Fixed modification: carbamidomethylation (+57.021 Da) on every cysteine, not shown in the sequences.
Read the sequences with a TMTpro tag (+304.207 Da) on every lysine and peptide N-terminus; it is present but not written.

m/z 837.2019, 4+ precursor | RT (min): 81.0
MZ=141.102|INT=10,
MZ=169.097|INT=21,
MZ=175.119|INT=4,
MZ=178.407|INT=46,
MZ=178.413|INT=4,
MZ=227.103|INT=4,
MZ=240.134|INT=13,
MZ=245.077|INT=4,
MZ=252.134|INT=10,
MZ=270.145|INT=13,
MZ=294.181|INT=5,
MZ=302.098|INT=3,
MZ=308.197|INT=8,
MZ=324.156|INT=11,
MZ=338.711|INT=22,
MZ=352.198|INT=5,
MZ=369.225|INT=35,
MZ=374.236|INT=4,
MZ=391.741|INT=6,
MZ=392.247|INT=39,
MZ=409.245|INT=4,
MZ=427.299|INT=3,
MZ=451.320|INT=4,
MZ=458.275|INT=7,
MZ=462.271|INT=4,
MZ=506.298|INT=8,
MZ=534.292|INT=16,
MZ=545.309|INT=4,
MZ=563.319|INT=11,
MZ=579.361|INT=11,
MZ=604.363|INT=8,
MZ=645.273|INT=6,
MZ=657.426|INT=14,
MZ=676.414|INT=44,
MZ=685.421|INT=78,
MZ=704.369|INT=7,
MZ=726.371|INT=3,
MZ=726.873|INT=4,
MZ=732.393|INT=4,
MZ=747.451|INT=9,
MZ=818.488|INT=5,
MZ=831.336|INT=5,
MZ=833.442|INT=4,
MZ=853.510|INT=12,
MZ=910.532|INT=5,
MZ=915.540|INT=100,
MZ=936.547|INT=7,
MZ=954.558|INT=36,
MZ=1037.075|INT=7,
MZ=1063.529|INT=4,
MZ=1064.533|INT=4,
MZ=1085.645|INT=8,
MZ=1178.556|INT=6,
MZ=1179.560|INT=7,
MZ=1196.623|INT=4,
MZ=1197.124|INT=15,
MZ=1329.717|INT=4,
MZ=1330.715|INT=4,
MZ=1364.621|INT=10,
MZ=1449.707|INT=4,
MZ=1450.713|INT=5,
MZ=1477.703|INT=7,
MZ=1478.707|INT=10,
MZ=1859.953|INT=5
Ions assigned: 915.540 (y9), 685.421 (b4), 676.414 (y6), 392.247 (b1), 954.558 (b7), 369.225 (y3), 338.711 (y6^2), 169.097 (PA internal), 534.292 (PPEPL internal), 657.426 (a4), 270.145 (PAT internal), 240.134 (PAA internal), 853.510 (b6), 324.156 (PPE internal), 563.319 (PPVPAT internal), 579.361 (y5), 141.102 (PA-CO internal), 252.134 (PAT-H2O internal), 747.451 (y7), 308.197 (PLP internal), 1085.645 (y11), 506.298 (y10-NH3^2), 458.275 (y9^2), 936.547 (b7-H2O), 645.273 (PTTTED internal), 818.488 (y8), 352.198 (y3-NH3), 294.181 (PPV internal), 1330.715 (y13 isotope), 175.119 (y1), 462.271 (PPVPA internal), 1196.623 (y23^2), 227.103 (PE internal), 245.077 (ED internal), 409.245 (PLPT internal), 1329.717 (y13), 302.098 (DEG internal)
Sequences that fit:
  SPPVPATPPEPLPTTTEDEGLPAAPPIPPR (90%)
Monoisotopic mass: 3344.7829 Da
Bond coverage: 13 of 29
Residues the ladder does not order: P2-V4, P5-A6, P8-E17, D18-E19, G20-L21, P26-I27

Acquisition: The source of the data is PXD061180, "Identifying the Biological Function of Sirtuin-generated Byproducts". Sample species: Homo sapiens. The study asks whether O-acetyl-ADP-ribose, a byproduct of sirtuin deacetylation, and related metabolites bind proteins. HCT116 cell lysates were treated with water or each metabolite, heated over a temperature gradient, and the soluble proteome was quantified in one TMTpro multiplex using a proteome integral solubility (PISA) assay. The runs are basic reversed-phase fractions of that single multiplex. The sample: strain: HCT116; material: cell lysate; extract: soluble fraction after 48-58 °C heat gradient; multiplexed treatments: water control, O-acetyl-ADP-ribose, ADP-ribose, nicotinamide, NAD, AMP (1 mM each). The sample was digested using trypsin. Setup: Orbitrap Fusion Lumos, HCD.